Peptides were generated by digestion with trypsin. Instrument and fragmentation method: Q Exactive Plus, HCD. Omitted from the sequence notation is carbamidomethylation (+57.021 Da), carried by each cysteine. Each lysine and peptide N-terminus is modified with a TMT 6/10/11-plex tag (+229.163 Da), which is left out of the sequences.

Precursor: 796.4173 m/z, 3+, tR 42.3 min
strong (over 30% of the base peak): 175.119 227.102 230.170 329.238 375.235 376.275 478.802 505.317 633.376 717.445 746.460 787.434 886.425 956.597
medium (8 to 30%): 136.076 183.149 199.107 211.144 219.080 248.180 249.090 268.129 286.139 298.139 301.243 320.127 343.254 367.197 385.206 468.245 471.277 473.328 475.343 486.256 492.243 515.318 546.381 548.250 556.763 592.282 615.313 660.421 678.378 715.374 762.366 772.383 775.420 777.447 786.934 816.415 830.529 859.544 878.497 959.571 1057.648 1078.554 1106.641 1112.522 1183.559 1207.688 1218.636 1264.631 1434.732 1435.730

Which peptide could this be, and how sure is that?
#1 PGSWDNPEAM(ox)TPLLQEK, 99%

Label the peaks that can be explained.
intact tag = 230.170, int PEA = 298.139, int AM(ox)T = 320.127, y1 = 376.275, b3 = 471.277, y6++ = 478.802, y2 = 505.317, y3 = 633.376, y4 = 746.460, b5 = 772.383, y5 = 859.544, b6 = 886.425, y6 = 956.597, y7 = 1057.648, b8 = 1112.522, b9 = 1183.559

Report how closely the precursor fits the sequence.
A theoretical m/z of 796.4154 puts the error at +2.4 ppm.

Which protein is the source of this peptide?
Peptide chain release factor 2 (prfB, A0A6P1ZCF1), residues 44 to 60.